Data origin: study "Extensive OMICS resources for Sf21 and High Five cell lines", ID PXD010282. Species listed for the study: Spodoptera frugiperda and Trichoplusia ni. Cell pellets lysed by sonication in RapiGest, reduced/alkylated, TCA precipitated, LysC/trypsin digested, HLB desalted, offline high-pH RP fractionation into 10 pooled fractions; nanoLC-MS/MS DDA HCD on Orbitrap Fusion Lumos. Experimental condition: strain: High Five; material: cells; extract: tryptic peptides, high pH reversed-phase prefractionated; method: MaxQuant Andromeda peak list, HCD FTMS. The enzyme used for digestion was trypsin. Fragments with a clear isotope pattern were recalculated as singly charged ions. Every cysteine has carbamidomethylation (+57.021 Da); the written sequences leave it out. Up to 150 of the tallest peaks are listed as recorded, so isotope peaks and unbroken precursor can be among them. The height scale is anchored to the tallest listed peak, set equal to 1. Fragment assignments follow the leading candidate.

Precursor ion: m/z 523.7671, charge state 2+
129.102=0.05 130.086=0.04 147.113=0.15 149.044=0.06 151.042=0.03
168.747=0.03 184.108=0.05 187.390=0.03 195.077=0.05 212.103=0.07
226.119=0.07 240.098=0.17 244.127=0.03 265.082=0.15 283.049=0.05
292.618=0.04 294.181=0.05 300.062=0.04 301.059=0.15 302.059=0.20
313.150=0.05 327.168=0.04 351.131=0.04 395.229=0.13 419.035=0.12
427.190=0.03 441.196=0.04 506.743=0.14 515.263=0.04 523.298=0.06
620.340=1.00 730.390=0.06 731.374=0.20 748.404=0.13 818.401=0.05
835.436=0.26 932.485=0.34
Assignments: 129.102 y1-H2O, 130.086 y1-NH3, 147.113 y1, 184.108 a2, 195.077 b2-NH3, 212.103 b2, 226.119 internal-QP, 294.181 y2, 313.150 internal-PSQ, 327.168 internal-PQT, 395.229 y3, 427.190 b4, 620.340 y5, 730.390 y6-H2O, 731.374 y6-NH3, 748.404 y6, 818.401 y7-NH3, 835.436 y7, 932.485 y8
Interpretation: NPSQPQTFK
Conf.: high
Modified residues: none; Calculated mass: 1045.5193 Da; Error: +0.4 ppm; Cleavages seen: 7 of 8; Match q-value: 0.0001; Precursor neutral mass: 1045.520 Da